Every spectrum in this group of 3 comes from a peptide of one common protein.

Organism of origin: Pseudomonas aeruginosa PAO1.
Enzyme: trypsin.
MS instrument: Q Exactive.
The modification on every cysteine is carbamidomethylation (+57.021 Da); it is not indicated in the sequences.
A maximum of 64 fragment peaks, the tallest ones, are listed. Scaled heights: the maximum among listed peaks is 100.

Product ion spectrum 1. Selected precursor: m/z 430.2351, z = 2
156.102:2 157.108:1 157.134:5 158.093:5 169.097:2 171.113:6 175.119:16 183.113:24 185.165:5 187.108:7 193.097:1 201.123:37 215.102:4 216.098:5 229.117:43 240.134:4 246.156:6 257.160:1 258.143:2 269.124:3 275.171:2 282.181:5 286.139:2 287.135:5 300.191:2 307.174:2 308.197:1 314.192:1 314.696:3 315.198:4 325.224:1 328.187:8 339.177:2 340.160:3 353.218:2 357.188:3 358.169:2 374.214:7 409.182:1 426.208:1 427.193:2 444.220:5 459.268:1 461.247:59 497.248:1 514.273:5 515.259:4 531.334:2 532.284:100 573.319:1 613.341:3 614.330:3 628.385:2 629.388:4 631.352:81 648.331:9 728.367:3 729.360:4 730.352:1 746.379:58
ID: LDVASQAR (near certain)
Peak annotations:
y1	175.12
y2	246.16
y3	374.21
y4	461.25
y5	532.28
y6	631.35
y7	746.38
b2	229.12
b3	328.19
y1-H2O	157.11
y1-NH3	158.09
y3-NH3	357.19
y4-NH3	444.22
y5-H2O	514.27
y5-NH3	515.26
y6-H2O	613.34
y6-NH3	614.33
y6-H2O++	307.17
y7-H2O	728.37
a2	201.12
a3	300.19
int. VA	171.11
int. DV-CO	187.11
int. DV	215.10
int. SQ	216.10
int. VAS-H2O	240.13
int. VAS	258.14
int. ASQ-H2O	269.12
int. DVA	286.14
int. ASQ	287.14
int. ASQA	358.17

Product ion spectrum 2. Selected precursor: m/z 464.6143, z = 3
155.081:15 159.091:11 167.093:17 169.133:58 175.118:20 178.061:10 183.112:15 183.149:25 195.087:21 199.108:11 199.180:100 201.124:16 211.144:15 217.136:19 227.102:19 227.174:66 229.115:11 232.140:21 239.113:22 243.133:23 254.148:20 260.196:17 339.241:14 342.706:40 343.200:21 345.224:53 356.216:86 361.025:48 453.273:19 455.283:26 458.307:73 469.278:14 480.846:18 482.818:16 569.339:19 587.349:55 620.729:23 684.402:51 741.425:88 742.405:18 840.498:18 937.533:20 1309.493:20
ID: ILEVPVGPELLGR (near certain)
Peak annotations:
y1	175.12
y2	232.14
y3	345.22
y4	458.31
y5	587.35
y6	684.40
y6++	342.71
y7	741.43
y8	840.50
y9	937.53
y9++	469.28
b2	227.17
b3	356.22
b4	455.28
y5-H2O	569.34
a2	199.18
int. GP	155.08
int. PE-CO	199.11
int. EV-CO	201.12
int. PE	227.10
int. EV	229.12
int. LE	243.13
int. PVG	254.15

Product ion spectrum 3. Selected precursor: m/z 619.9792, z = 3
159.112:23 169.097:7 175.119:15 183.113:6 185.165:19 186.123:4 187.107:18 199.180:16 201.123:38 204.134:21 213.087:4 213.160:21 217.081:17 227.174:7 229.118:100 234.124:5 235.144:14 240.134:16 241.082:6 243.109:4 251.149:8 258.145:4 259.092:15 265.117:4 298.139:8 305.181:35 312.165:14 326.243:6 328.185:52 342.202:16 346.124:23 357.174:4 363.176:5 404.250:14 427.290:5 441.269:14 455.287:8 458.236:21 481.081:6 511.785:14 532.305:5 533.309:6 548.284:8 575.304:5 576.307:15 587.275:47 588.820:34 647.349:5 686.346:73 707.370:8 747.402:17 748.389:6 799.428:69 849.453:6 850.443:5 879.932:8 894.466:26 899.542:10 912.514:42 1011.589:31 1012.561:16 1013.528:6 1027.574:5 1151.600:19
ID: VSEEYVEKFTNGAVTGK (near certain)
Peak annotations:
y2	204.13
y3	305.18
y4	404.25
y6	532.31
y8	747.40
y9	894.47
y10++	511.79
y11	1151.60
y11++	576.31
y13++	707.37
y16++	879.93
b2	187.11
y2-H2O	186.12
y6-NH3++	258.15
b2-H2O	169.10
b3-H2O	298.14
a2	159.11
int. NGA	243.11
int. SEE	346.12

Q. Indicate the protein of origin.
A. ATP synthase subunit alpha (atpA, Q9HT18).

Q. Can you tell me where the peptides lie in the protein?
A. LDVASQAR (20-27), ILEVPVGPELLGR (95-107), VSEEYVEKFTNGAVTGK (305-321).

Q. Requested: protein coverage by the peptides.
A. Of 514 residues, they cover 38 (7%).